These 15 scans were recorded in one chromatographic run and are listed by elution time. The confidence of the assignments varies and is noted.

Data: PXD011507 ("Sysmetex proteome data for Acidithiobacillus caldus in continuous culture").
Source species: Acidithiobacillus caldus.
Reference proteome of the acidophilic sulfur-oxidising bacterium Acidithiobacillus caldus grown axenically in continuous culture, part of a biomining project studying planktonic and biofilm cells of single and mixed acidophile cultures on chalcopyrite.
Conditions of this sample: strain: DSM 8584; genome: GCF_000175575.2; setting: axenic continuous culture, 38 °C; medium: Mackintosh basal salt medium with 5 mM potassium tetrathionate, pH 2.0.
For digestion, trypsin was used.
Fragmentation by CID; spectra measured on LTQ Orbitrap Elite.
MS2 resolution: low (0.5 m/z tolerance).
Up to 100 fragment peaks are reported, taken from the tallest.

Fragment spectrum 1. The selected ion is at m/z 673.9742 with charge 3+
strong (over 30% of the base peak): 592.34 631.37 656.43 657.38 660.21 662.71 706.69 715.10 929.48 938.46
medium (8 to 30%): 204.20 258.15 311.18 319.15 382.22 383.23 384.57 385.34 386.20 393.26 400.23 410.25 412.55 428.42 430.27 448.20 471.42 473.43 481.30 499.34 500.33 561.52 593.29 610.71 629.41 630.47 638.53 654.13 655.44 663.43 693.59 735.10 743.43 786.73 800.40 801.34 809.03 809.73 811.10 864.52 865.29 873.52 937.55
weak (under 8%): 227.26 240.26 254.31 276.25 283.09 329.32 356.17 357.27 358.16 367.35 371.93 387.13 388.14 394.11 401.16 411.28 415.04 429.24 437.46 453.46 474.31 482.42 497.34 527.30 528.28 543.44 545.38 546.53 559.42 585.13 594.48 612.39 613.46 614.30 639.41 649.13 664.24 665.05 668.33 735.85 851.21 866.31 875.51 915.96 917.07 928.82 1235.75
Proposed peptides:
1) (+43.01)-ARENRDNQQSADGMQEK: 85%
2) anything else: 15%
Molecular formula: C76H126N30O33S; Backbone bonds with an ion: 10 of 16; Neutral mass: 2018.901 Da
Peak labels:
- 276.25: y2
- 382.22: b3-H2O
- 386.20: y3-H2O or b9 3+
- 393.26: b6 2+
- 400.23: b3
- 561.52: y10 2+
- 592.34: y5
- 593.29: y5 isotope
- 715.10: b12 2+
- 743.43: b13 2+
- 809.03: b14 2+
- 811.10: y14 2+
- 865.29: y8
- 866.31: y8 isotope
- 875.51: y15 2+
- 937.55: b16 2+

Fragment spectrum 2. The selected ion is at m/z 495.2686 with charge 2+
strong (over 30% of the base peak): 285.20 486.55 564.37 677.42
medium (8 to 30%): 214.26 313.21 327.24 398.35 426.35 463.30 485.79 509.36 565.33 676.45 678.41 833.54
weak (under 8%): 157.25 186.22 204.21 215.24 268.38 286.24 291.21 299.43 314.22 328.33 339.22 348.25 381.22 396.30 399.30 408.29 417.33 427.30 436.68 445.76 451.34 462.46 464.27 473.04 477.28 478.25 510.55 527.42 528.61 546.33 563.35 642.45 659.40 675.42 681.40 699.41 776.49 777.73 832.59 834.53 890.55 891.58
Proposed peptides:
1) VGGVLTN(+0.98)GSGK: 99%
Molecular formula: C41H72N12O16; Backbone bonds with an ion: 9 of 10; Neutral mass: 988.523 Da
Peak labels:
- 157.25: b2
- 204.21: y2
- 214.26: b3
- 285.20: a4
- 291.21: y3
- 313.21: b4
- 339.22: y7 2+
- 348.25: y4
- 398.35: a5
- 417.33: y9 2+
- 426.35: b5
- 427.30: b5 isotope
- 445.76: y10 2+
- 463.30: y5
- 464.27: y5 isotope
- 486.55: prec-H2O 2+
- 509.36: b6-H2O
- 510.55: b6-H2O isotope
- 527.42: b6
- 528.61: b6 isotope
- 546.33: y6-H2O
- 564.37: y6
- 565.33: y6 isotope
- 642.45: b7
- 659.40: y7-H2O
- 677.42: y7
- 678.41: y7 isotope
- 681.40: b8-H2O
- 699.41: b8
- 776.49: y8
- 833.54: y9
- 834.53: y9 isotope
- 890.55: y10
- 891.58: y10 isotope

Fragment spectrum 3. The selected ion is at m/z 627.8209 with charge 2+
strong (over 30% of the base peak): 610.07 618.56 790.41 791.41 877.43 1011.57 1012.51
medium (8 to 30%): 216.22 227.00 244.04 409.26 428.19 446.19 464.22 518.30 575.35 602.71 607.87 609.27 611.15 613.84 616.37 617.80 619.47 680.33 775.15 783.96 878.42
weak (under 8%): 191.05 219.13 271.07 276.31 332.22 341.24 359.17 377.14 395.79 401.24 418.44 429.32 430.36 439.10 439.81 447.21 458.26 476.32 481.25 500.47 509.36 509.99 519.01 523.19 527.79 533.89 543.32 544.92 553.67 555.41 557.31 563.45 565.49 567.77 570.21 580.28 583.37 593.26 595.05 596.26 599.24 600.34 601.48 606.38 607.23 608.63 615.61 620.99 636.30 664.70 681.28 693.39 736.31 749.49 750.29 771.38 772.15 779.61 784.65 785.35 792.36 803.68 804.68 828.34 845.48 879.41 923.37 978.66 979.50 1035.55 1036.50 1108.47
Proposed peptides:
1) FAGTSPGNIYAR picked at isotope +1: 99%
Molecular formula: C56H84N16O17; Backbone bonds with an ion: 6 of 11; Neutral mass: 1253.627 Da (M+1 peak)
Peak labels:
- 191.05: a2
- 219.13: b2
- 359.17: b4-H2O
- 377.14: b4
- 409.26: y3
- 446.19: b5-H2O
- 447.21: b5-H2O isotope
- 464.22: b5
- 518.30: y10 2+
- 543.32: b6-H2O
- 618.56: prec-H2O 2+
- 636.30: y5
- 693.39: y6
- 790.41: y7
- 791.41: y7 isotope
- 828.34: b9-NH3
- 845.48: b9
- 877.43: y8
- 878.42: y8 isotope
- 1035.55: y10

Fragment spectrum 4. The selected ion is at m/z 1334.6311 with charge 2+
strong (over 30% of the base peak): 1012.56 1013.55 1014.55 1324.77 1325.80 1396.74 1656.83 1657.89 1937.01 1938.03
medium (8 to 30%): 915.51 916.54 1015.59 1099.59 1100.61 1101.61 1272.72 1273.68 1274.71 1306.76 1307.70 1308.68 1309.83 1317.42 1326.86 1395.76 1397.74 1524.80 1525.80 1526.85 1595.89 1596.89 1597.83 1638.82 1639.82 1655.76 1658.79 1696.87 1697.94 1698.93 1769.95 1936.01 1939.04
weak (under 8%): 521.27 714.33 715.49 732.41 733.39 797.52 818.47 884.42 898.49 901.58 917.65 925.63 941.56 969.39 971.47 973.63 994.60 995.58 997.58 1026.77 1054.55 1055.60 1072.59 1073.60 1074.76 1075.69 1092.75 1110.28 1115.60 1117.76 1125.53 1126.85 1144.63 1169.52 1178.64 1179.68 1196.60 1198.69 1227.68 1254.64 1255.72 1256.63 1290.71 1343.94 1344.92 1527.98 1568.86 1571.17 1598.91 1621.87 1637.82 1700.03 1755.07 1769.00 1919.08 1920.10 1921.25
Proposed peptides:
1) MAEAVETPAATAEAPQSPPPAEESASK picked at isotope +1: 95%
Molecular formula: C112H179N29O44S; Backbone bonds with an ion: 12 of 26; Neutral mass: 2667.248 Da (M+1 peak)
Peak labels:
- 521.27: y5
- 714.33: b7-H2O
- 732.41: b7
- 818.47: y8
- 898.49: y9-NH3
- 915.51: y9
- 971.47: b10
- 994.60: y10-H2O
- 1012.56: y10
- 1054.55: b11-H2O
- 1072.59: b11
- 1099.59: y11
- 1115.60: a12
- 1125.53: b12-H2O
- 1227.68: y12
- 1254.64: b13-H2O
- 1272.72: b13
- 1306.76: y13-H2O
- 1307.70: y13-NH3
- 1308.68: y13-NH3 isotope
- 1324.77: y13
- 1325.80: y13 isotope
- 1395.76: y14
- 1524.80: y15
- 1568.86: b16
- 1595.89: y16
- 1637.82: b17-H2O
- 1638.82: b17-NH3
- 1639.82: b17-NH3 isotope
- 1655.76: b17
- 1696.87: y17
- 1936.01: y20

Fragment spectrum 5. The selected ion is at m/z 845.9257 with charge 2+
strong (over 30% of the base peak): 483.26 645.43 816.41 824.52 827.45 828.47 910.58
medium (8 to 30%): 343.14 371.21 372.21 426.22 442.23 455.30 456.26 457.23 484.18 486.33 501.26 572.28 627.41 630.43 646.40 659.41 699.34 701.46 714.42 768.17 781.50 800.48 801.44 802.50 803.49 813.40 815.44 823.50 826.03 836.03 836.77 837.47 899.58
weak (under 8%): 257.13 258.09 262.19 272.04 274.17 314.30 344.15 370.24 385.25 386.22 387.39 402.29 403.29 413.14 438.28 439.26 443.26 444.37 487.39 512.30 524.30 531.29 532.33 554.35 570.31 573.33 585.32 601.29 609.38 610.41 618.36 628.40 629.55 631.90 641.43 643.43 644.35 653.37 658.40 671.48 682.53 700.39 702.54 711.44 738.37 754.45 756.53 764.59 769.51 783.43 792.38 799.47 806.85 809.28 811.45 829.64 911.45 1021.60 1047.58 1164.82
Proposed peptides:
1) (+43.01)-LLGEMGHPVSHSEVR: 80%
2) anything else: 20%
Neutral mass: 1689.837 Da
Peak labels:
- 257.13: y2-NH3
- 274.17: y2
- 385.25: y3-H2O
- 403.29: y3
- 438.28: b4-H2O
- 627.41: y5
- 714.42: y6
- 768.17: y14 2+
- 781.50: b7
- 813.40: y7
- 836.77: prec-H2O 2+
- 910.58: y8
- 911.45: y8 isotope
- 1047.58: y9

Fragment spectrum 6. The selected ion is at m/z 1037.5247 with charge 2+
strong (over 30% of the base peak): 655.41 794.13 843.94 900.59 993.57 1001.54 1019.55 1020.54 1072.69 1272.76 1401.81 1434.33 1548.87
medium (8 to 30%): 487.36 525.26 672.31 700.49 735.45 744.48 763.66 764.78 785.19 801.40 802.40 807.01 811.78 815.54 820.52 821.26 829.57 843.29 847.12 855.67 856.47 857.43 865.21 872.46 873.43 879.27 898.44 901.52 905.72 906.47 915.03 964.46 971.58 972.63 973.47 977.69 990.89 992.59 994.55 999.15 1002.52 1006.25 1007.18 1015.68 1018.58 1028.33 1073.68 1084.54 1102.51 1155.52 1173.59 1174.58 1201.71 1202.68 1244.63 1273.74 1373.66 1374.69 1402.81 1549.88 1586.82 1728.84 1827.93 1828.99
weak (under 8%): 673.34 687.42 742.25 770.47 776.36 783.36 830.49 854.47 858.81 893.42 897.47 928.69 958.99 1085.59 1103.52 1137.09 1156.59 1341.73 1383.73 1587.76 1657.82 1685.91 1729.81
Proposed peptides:
1) AGSTAHFEAETAAENVAAVVK picked at isotope +1: 99%
Molecular formula: C89H141N25O32; Backbone bonds with an ion: 15 of 20; Neutral mass: 2073.035 Da (M+1 peak)
Peak labels:
- 487.36: y5
- 525.26: b6
- 672.31: b7
- 673.34: b7 isotope
- 687.42: b14 2+
- 700.49: y7
- 783.36: b8-H2O
- 794.13: b16 2+
- 801.40: b8
- 802.40: b8 isotope
- 829.57: y8
- 830.49: y8 isotope
- 854.47: b9-H2O
- 872.46: b9
- 873.43: b9 isotope
- 879.27: y17 2+
- 900.59: y9
- 901.52: y9 isotope
- 971.58: y10
- 1001.54: b10
- 1002.52: b10 isotope
- 1028.33: prec-H2O 2+
- 1072.69: y11
- 1073.68: y11 isotope
- 1084.54: b11-H2O
- 1085.59: b11-H2O isotope
- 1102.51: b11
- 1103.52: b11 isotope
- 1155.52: b12-H2O
- 1173.59: b12
- 1174.58: b12 isotope
- 1201.71: y12
- 1202.68: y12 isotope
- 1244.63: b13
- 1272.76: y13
- 1273.74: y13 isotope
- 1373.66: b14
- 1374.69: b14 isotope
- 1383.73: y14-H2O
- 1401.81: y14
- 1402.81: y14 isotope
- 1548.87: y15
- 1549.88: y15 isotope
- 1586.82: b16
- 1587.76: b16 isotope
- 1657.82: b17
- 1685.91: y16
- 1728.84: b18
- 1729.81: b18 isotope
- 1827.93: b19
- 1828.99: b19 isotope

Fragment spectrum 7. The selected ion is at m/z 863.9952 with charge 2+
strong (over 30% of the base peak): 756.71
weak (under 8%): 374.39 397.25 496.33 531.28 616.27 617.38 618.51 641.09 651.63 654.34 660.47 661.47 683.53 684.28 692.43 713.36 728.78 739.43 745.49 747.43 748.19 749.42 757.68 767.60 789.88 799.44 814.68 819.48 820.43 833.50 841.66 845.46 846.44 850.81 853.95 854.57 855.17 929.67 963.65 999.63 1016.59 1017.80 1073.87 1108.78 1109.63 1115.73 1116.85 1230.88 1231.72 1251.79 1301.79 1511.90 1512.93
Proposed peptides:
1) TIPIADVSALKNELNK picked at isotope +1: 99%
Molecular formula: C76H132N20O25; Backbone bonds with an ion: 6 of 15; Neutral mass: 1725.976 Da (M+1 peak)
Peak labels:
- 397.25: a4
- 617.38: y5
- 618.51: y5 isotope
- 651.63: y12 2+
- 745.49: y6
- 756.71: y14 2+
- 841.66: y7-NH3
- 854.57: prec-H2O 2+
- 1016.59: y9
- 1109.63: b11
- 1115.73: y10
- 1116.85: y10 isotope
- 1301.79: y12
- 1511.90: y14
- 1512.93: y14 isotope

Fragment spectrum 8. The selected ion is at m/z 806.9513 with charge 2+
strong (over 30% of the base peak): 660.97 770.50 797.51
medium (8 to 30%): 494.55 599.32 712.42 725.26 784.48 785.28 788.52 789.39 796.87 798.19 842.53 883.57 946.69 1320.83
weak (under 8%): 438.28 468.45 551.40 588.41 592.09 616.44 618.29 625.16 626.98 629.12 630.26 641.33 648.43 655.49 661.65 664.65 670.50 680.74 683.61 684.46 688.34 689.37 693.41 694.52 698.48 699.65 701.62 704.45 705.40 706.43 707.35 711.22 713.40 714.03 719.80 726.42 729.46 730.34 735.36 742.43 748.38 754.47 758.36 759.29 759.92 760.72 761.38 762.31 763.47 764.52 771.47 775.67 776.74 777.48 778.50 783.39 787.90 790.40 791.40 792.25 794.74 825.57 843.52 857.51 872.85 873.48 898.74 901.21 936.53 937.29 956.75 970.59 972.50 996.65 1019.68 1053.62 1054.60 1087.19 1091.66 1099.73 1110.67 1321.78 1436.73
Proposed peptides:
1) QYPLGGLIPAEQVAR picked at isotope +1: 99%
Molecular formula: C73H118N20O21; Backbone bonds with an ion: 6 of 14; Neutral mass: 1611.888 Da (M+1 peak)
Peak labels:
- 588.41: a6
- 599.32: b6-NH3
- 616.44: b6
- 660.97: y13 2+
- 712.42: b7-NH3
- 713.40: b7-NH3 isotope
- 729.46: b7
- 770.50: y7
- 771.47: y7 isotope
- 797.51: prec-H2O 2+
- 825.57: b8-NH3
- 842.53: b8
- 843.52: b8 isotope
- 883.57: y8
- 996.65: y9
- 1053.62: y10
- 1054.60: y10 isotope
- 1110.67: y11
- 1320.83: y13
- 1321.78: y13 isotope

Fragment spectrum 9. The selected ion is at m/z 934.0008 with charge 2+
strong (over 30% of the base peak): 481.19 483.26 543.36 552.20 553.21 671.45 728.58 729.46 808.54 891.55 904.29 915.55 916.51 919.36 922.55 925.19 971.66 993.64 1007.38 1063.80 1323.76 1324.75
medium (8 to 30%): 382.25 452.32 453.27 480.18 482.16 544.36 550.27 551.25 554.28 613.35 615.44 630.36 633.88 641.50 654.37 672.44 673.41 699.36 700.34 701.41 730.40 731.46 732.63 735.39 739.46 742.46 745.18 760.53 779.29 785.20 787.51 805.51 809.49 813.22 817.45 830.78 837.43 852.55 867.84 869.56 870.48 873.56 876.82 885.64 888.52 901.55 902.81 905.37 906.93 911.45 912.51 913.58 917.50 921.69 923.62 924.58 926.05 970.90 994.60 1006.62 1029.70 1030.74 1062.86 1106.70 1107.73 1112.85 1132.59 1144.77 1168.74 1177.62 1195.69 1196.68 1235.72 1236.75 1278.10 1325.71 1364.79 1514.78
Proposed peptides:
1) AGIFLEELANHQPALSR picked at isotope +1: 99%
Molecular formula: C83H132N24O25; Backbone bonds with an ion: 11 of 16; Neutral mass: 1865.987 Da (M+1 peak)
Peak labels:
- 543.36: y5
- 544.36: y5 isotope
- 613.35: b6-H2O
- 654.37: y6-NH3
- 671.45: y6
- 672.44: y6 isotope
- 739.46: y13 2+
- 742.46: b7-H2O
- 760.53: b7
- 808.54: y7
- 809.49: y7 isotope
- 813.22: y14 2+
- 869.56: y15 2+
- 873.56: b8
- 922.55: y8
- 923.62: y8 isotope
- 924.58: prec-H2O 2+
- 993.64: y9
- 994.60: y9 isotope
- 1106.70: y10
- 1107.73: y10 isotope
- 1177.62: b11-H2O
- 1195.69: b11
- 1196.68: b11 isotope
- 1235.72: y11
- 1236.75: y11 isotope
- 1323.76: b12
- 1324.75: b12 isotope
- 1364.79: y12

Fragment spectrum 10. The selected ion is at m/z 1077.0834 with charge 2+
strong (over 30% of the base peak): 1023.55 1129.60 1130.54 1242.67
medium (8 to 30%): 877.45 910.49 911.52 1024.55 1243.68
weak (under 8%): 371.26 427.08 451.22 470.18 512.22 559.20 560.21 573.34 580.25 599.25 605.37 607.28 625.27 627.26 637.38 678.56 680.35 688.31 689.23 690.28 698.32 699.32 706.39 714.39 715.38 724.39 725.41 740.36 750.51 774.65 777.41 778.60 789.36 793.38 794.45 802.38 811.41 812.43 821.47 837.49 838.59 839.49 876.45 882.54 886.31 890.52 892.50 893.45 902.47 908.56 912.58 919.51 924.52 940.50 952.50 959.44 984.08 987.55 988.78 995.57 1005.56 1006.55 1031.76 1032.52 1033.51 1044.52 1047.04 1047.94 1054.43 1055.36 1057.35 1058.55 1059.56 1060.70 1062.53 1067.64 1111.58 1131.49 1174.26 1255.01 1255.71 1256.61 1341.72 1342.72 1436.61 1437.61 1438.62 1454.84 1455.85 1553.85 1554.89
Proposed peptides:
1) ADSPVEVLVIPTNEDLTIAR picked at isotope +1: 95%
Molecular formula: C94H158N24O33; Backbone bonds with an ion: 7 of 19; Neutral mass: 2152.152 Da (M+1 peak)
Peak labels:
- 680.35: b7-H2O
- 688.31: y6
- 698.32: b7
- 699.32: b7 isotope
- 777.41: y14 2+
- 793.38: b8-H2O
- 794.45: b8-H2O isotope
- 811.41: b8
- 812.43: b8 isotope
- 892.50: b9-H2O
- 893.45: b9-H2O isotope
- 910.49: b9
- 911.52: b9 isotope
- 1005.56: b10-H2O
- 1023.55: b10
- 1024.55: b10 isotope
- 1032.52: y9
- 1129.60: y10
- 1130.54: y10 isotope
- 1242.67: y11
- 1243.68: y11 isotope
- 1341.72: y12
- 1342.72: y12 isotope
- 1454.84: y13
- 1455.85: y13 isotope

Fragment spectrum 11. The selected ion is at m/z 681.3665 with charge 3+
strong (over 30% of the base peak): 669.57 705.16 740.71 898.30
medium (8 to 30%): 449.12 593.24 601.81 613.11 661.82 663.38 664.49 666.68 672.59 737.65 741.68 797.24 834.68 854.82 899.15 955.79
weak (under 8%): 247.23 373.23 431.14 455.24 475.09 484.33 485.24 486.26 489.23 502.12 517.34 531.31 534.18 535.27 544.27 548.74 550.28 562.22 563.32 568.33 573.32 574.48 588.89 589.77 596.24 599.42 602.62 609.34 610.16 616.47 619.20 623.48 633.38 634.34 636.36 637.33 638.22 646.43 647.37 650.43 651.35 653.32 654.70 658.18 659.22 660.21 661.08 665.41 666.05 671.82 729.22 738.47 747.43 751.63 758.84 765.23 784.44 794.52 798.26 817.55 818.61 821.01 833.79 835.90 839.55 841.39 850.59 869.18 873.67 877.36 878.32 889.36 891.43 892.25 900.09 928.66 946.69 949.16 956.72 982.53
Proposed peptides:
1) MDSDIAALQEALLRPELR picked at isotope +1: 99%
Molecular formula: C87H149N25O29S; Backbone bonds with an ion: 8 of 17; Neutral mass: 2041.078 Da (M+1 peak)
Peak labels:
- 449.12: b4
- 562.22: b5
- 563.32: b5 isotope
- 613.11: y10 2+
- 633.38: b6
- 669.57: y11 2+
- 705.16: y12 2+
- 740.71: y13 2+
- 797.24: y14 2+
- 854.82: y15 2+
- 898.30: y16 2+
- 955.79: y17 2+

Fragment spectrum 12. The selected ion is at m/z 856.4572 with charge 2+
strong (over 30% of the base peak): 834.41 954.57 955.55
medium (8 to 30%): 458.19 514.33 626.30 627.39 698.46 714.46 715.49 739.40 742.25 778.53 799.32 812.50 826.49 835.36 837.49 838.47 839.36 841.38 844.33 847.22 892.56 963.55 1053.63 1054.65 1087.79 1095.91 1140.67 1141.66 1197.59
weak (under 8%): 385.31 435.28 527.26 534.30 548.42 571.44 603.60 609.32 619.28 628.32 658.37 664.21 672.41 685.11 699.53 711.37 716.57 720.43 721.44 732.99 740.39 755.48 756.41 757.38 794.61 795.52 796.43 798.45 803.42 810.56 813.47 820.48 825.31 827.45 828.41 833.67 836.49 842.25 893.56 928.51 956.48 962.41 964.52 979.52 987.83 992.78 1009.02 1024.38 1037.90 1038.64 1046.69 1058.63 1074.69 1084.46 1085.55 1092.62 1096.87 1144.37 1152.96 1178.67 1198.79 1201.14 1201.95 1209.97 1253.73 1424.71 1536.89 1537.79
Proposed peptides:
1) DINDLSVPHWVIFR picked at isotope +1: 99%
Molecular formula: C80H119N21O21; Backbone bonds with an ion: 9 of 13; Neutral mass: 1710.900 Da (M+1 peak)
Peak labels:
- 435.28: y3
- 458.19: b4
- 534.30: y4
- 571.44: b5
- 658.37: b6
- 720.43: y5
- 739.40: b7-H2O
- 742.25: y12 2+
- 826.49: a8
- 837.49: b8-NH3
- 847.22: prec-H2O 2+
- 954.57: y7
- 955.55: y7 isotope
- 963.55: a9
- 1053.63: y8
- 1054.65: y8 isotope
- 1140.67: y9
- 1141.66: y9 isotope
- 1253.73: y10
- 1536.89: b13
- 1537.79: b13 isotope

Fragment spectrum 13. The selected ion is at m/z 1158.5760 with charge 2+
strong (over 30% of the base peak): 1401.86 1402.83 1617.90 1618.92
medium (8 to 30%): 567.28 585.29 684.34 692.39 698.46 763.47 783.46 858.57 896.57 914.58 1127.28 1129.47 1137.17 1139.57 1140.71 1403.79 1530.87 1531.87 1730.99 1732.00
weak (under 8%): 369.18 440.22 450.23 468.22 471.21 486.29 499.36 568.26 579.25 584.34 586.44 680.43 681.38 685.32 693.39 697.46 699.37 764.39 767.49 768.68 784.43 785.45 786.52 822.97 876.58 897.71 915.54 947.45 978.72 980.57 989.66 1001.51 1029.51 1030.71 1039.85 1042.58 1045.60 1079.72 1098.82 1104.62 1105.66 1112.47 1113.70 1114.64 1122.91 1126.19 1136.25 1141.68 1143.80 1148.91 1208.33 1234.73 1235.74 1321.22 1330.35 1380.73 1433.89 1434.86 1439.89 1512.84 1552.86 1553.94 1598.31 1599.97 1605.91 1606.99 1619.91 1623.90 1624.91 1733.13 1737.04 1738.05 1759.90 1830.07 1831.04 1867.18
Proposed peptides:
1) EEQVVLSEPAEDLLALEGMDK picked at isotope +1: 99%
Molecular formula: C99H163N23O38S; Backbone bonds with an ion: 12 of 20; Neutral mass: 2315.137 Da (M+1 peak)
Peak labels:
- 369.18: b3-H2O
- 450.23: y4
- 486.29: b4
- 567.28: b5-H2O
- 568.26: b5-H2O isotope
- 579.25: y5
- 585.29: b5
- 586.44: b5 isotope
- 680.43: b6-H2O
- 692.39: y6
- 693.39: y6 isotope
- 698.46: b6
- 699.37: b6 isotope
- 763.47: y7
- 764.39: y7 isotope
- 767.49: b7-H2O
- 785.45: b7
- 786.52: b7 isotope
- 858.57: y8-H2O
- 876.58: y8
- 896.57: b8-H2O
- 897.71: b8-H2O isotope
- 914.58: b8
- 989.66: y9
- 1104.62: y10
- 1105.66: y10 isotope
- 1401.86: y13
- 1402.83: y13 isotope
- 1439.89: b13
- 1512.84: y14-H2O
- 1530.87: y14
- 1531.87: y14 isotope
- 1552.86: b14
- 1553.94: b14 isotope
- 1599.97: y15-H2O
- 1605.91: b15-H2O
- 1606.99: b15-NH3
- 1617.90: y15
- 1618.92: y15 isotope
- 1623.90: b15
- 1624.91: b15 isotope
- 1730.99: y16
- 1732.00: y16 isotope
- 1737.04: b16
- 1738.05: b16 isotope
- 1830.07: y17
- 1831.04: y17 isotope

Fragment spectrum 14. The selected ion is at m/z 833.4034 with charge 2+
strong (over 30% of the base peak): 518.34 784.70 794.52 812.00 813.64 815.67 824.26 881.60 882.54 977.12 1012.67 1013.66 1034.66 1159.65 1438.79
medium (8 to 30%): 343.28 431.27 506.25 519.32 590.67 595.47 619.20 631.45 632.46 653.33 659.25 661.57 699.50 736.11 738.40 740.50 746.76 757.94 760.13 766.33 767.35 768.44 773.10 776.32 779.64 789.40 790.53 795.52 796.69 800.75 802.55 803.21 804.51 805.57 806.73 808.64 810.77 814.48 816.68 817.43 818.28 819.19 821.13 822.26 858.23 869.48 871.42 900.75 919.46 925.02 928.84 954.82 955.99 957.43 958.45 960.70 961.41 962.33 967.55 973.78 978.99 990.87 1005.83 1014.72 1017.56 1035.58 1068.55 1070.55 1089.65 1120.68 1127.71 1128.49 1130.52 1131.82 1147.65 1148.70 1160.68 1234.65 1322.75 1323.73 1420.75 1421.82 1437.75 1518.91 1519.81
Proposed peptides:
1) NLDYFMSYISNGIK picked at isotope +1: 80%
2) NLDYFMSYISN(+0.98)GIK: 5%
3) anything else: 15%
Neutral mass: 1664.792 Da (M+1 peak)
Peak labels (best match):
- 343.28: b3
- 431.27: y4
- 506.25: b4
- 518.34: y5
- 519.32: y5 isotope
- 631.45: y6
- 632.46: y6 isotope
- 653.33: b5
- 767.35: b6-NH3
- 768.44: b6-NH3 isotope
- 794.52: y7
- 795.52: y7 isotope
- 824.26: prec-H2O 2+
- 871.42: b7
- 881.60: y8
- 882.54: y8 isotope
- 1012.67: y9
- 1013.66: y9 isotope
- 1034.66: b8
- 1035.58: b8 isotope
- 1147.65: b9
- 1148.70: b9 isotope
- 1159.65: y10
- 1160.68: y10 isotope
- 1234.65: b10
- 1322.75: y11
- 1323.73: y11 isotope
- 1420.75: y12-NH3
- 1421.82: y12-NH3 isotope
- 1437.75: y12

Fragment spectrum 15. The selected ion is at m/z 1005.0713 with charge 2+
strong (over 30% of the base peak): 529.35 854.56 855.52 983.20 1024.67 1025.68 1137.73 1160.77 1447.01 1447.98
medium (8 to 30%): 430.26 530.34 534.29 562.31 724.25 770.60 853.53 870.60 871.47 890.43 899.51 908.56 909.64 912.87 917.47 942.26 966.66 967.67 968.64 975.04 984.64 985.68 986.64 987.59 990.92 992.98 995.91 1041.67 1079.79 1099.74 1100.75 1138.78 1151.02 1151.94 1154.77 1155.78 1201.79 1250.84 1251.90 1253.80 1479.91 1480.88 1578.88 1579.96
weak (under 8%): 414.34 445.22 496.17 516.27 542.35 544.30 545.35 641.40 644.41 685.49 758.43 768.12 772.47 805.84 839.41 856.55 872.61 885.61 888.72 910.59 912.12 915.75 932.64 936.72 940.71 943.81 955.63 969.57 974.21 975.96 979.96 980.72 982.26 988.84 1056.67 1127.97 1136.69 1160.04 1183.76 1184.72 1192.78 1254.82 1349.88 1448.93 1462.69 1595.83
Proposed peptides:
1) VPDSYPVLLGLPIDVPSAR picked at isotope +1: 98%
Molecular formula: C93H150N22O27; Backbone bonds with an ion: 10 of 18; Neutral mass: 2008.128 Da (M+1 peak)
Peak labels:
- 430.26: y4
- 529.35: y5
- 530.34: y5 isotope
- 534.29: a5
- 544.30: b5-H2O
- 562.31: b5
- 641.40: b6-H2O
- 644.41: y6
- 724.25: y14 2+
- 758.43: b7
- 853.53: b8-H2O
- 854.56: y8
- 855.52: y8 isotope
- 871.47: b8
- 872.61: b8 isotope
- 966.66: b9-H2O
- 967.67: y9
- 968.64: y9 isotope
- 984.64: b9
- 995.91: prec-H2O 2+
- 1024.67: y10
- 1025.68: y10 isotope
- 1041.67: b10
- 1136.69: b11-H2O
- 1137.73: y11
- 1138.78: y11 isotope
- 1154.77: b11
- 1155.78: b11 isotope
- 1250.84: y12
- 1251.90: y12 isotope
- 1349.88: y13
- 1447.01: y14
- 1447.98: y14 isotope
- 1479.91: b14
- 1480.88: b14 isotope
- 1578.88: b15
- 1579.96: b15 isotope